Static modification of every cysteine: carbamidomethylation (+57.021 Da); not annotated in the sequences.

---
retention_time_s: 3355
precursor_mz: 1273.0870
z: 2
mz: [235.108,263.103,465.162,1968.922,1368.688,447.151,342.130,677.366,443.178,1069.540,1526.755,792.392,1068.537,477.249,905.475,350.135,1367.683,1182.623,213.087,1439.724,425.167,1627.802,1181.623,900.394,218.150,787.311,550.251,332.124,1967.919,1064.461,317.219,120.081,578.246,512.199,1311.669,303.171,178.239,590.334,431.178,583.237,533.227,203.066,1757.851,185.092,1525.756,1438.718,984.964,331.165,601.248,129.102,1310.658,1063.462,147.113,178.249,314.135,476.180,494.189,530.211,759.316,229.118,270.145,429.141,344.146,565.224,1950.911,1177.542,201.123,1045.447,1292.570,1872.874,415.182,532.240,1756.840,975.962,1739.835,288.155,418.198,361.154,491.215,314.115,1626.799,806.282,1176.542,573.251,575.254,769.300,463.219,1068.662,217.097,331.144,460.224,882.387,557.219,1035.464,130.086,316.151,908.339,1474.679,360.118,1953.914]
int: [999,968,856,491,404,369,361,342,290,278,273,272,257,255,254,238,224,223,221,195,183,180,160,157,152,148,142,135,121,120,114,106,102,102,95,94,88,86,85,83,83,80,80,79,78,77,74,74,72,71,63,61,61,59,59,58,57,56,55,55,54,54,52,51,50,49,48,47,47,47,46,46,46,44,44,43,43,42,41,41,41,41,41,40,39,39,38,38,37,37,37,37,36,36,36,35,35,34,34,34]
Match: DFSDIPDETSAGELYIDSLCVAK 0.50 / DFSDIPDETSAGELYIDSICVAK 0.50
Mass alone cannot separate the I and L versions.
Peaks accounted for (first sequence):
* 120.081 = F immonium
* 129.102 = y1-H2O
* 130.086 = y1-NH3
* 147.113 = y1
* 185.092 = PD-CO internal
* 201.123 = y2-NH3
* 203.066 = SD internal
* 213.087 = PD internal
* 218.150 = y2
* 229.118 = DI internal
* 235.108 = a2
* 263.103 = b2
* 316.151 = SDI internal
* 317.219 = y3
* 331.144 = CVA internal
* 332.124 = b3-H2O
* 342.130 = PDE internal
* 350.135 = b3
* 361.154 = SLC internal
* 443.178 = PDET internal
* 447.151 = b4-H2O
* 460.224 = y4-NH3
* 463.219 = FSDI internal
* 465.162 = b4
* 476.180 = DSLC internal
* 477.249 = y4
* 530.211 = PDETS internal
* 550.251 = a5
* 578.246 = b5
* 590.334 = y5
* 601.248 = PDETSA internal
* 677.366 = y6
* 792.392 = y7
* 905.475 = y8
* 975.962 = y18-NH3++
* 1068.537 = y9
* 1069.540 = y9 isotope
* 1181.623 = y10
* 1182.623 = y10 isotope
* 1310.658 = y11
* 1311.669 = y11 isotope
* 1367.683 = y12
* 1438.718 = y13
* 1525.756 = y14
* 1626.799 = y15
* 1950.911 = y18-NH3
* 1967.919 = y18

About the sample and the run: Material from Prevotella intermedia ATCC 25611 = DSM 20706 was analysed. The sample: strain: ATCC 25611. For digestion, trypsin was used. Peptides were fragmented with HCD and the spectra were recorded on Orbitrap Fusion Lumos.